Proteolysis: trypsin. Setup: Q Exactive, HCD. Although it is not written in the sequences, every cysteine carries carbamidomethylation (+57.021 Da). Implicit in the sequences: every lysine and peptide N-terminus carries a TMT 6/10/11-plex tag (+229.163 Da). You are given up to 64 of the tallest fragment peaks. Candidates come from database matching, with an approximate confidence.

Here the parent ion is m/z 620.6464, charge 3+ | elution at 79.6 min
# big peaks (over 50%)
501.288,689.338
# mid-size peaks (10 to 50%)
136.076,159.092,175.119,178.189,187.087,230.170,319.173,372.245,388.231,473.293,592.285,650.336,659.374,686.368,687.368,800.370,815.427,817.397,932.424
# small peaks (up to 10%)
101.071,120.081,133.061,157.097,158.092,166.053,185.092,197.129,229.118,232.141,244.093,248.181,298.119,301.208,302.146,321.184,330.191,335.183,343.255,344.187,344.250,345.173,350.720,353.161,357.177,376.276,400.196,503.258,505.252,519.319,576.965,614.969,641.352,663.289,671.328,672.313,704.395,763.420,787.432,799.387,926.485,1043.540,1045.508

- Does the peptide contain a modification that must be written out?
  No, none.

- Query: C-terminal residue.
  Arginine, R.

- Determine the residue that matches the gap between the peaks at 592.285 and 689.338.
  The gap is 97.053, which matches proline (P), residue mass 97.053.

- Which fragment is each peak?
  175.119 [y1 +R], 232.141 [y2 +G], 319.173 [y3 +S], 505.252 [y4 +W], 592.285 [y5 +S], 689.338 [y6 +P], 345.173 [y6++], 817.397 [y7 +Q], 932.424 [y8 +D], 1045.508 [y9 +L], 301.208 [b1 +A], 372.245 [b2 +A], 501.288 [b3 +E], 687.368 [b4 +W], 815.427 [b5 +Q], 1043.540 [b7 +LD], 158.092 [y1-NH3], 302.146 [y3-NH3], 671.328 [y6-H2O], 672.313 [y6-NH3], 799.387 [y7-H2O], 800.370 [y7-NH3], 400.196 [y7-H2O++], 344.250 [a2], 473.293 [a3], 659.374 [a4], 787.432 [a5], 614.969 [p-NH3+++], 157.097 [int PS-CO], 185.092 [int PS], 229.118 [int LD], 244.093 [int DQ], 357.177 [int QLD], 101.071 [Imm-Q], 159.092 [Imm-W], 230.170 [whole tag]

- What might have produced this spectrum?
  AAEWQLDQPSWSGR
Assignment confidence: 0.99
Not ruled out: -

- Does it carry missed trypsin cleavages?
  No missed sites.

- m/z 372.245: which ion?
  You are looking at b2 at m/z 372.245, which corresponds to the first 2 residues (AA), charge 1+.

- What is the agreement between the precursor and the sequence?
  Expected m/z 620.6461; deviation +0.5 ppm.

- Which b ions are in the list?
  b1, b2, b3, b4, b5 and b7.